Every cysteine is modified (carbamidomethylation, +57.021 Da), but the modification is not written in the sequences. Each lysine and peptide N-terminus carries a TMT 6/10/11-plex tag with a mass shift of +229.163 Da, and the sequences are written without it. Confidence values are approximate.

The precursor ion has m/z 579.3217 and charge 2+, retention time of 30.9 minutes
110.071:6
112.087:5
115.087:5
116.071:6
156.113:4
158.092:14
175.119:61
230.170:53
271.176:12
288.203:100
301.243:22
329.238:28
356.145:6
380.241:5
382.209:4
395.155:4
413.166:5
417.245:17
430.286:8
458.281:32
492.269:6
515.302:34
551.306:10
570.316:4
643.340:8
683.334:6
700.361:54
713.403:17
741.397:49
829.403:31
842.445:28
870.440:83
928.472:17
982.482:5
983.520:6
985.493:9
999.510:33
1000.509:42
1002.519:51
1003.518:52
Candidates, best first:
1) VEGPEEIR - 99%
Modifications: only the fixed ones
Molecular formula: C47[13C]4H85N12[15N]O17
Precursor error: -0.2 ppm
Share of listed intensity explained: 72%
Backbone bonds with an ion: 6 of 7
Protein match: Citramalyl-CoA lyase, mitochondrial (Clybl, Q8R4N0)
Protein positions: 136-143
Organism: Mus musculus
Measured neutral mass: 1156.629 Da
Matched peaks: 112.087 = imm. R-NH3, 158.092 = y(1)-NH3, 175.119 = y(1), 230.170 = cleaved tag, 271.176 = y(2)-NH3, 288.203 = y(2), 301.243 = a(1), 329.238 = b(1), 356.145 = int. PEE, 413.166 = int. EGPE, 417.245 = y(3), 430.286 = a(2), 458.281 = b(2), 515.302 = b(3), 570.316 = precursor-H2O 2+, 643.340 = y(5), 683.334 = y(6)-NH3, 700.361 = y(6), 713.403 = a(5), 741.397 = b(5), 829.403 = y(7), 842.445 = a(6), 870.440 = b(6), 983.520 = b(7)

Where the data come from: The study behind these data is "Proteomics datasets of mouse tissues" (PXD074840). Biological source: Mus musculus. Conditions of this sample: strain: C57BL/6N; sex: male and female mixed in TMT set. Digest: trypsin. Mass spectrometer Orbitrap Exploris 240, fragmentation HCD.